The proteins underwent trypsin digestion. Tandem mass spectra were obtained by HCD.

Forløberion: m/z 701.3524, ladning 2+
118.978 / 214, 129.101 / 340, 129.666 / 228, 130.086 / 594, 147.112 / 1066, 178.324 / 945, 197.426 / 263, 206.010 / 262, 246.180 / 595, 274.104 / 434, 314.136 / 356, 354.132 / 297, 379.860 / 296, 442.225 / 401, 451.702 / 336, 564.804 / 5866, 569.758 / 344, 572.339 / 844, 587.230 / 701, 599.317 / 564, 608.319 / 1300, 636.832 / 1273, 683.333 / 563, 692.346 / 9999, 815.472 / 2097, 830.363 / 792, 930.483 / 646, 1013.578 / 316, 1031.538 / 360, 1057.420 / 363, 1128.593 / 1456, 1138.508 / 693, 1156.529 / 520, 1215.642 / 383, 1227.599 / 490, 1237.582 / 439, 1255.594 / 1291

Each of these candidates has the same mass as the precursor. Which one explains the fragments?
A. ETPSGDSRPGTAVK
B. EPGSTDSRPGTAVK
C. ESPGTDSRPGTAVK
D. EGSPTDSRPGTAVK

Answer: D
Ion matches (b and y): 10 for A, 11 for B, 12 for C and 16 for D.

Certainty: very strong, 99%
Fragment ions:
129.101  y_1-H2O
130.086  y_1-NH3
147.112  y_1
246.180  y_2
274.104  b_3
314.136  internal-PTD
564.804  y_11²⁺
569.758  b_12-H2O²⁺
572.339  y_6
587.230  b_6
599.317  y_12-H2O²⁺
608.319  y_12²⁺
636.832  y_13²⁺
692.346  precursor-H2O²⁺
815.472  y_8
830.363  b_8
930.483  y_9
1031.538  y_10
1128.593  y_11
1138.508  b_12-H2O
1156.529  b_12
1215.642  y_12
1227.599  a_13
1237.582  b_13-H2O
1255.594  b_13